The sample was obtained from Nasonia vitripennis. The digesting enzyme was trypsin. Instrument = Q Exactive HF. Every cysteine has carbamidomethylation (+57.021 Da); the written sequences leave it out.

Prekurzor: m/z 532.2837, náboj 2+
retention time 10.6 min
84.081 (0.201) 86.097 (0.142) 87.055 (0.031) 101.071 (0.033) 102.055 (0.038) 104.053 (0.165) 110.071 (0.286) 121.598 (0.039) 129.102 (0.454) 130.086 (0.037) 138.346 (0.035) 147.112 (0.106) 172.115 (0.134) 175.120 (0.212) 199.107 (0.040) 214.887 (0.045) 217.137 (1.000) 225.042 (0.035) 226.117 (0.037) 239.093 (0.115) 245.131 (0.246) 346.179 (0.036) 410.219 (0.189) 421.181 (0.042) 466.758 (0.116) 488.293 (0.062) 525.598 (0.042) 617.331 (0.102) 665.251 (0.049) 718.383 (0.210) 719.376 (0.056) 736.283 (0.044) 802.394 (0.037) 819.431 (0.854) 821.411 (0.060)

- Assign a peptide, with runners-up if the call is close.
    MITTEQGKR, probability 99%

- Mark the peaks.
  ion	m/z
immonium K-NH3	84.08
immonium L/I	86.10
immonium Q	101.07
immonium E	102.06
immonium M	104.05
y1	175.12
a2	217.14
b2	245.13
b3	346.18
y7++	410.22
y8++	466.76
y4	488.29
y5	617.33
y6	718.38
y7	819.43

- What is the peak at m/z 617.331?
  That peak, m/z 617.331, is y5: the last 5 residues (EQGKR), charge 1+.

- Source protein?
  Rheb (100113870, A0A7M7LTR9), residues 127 to 135.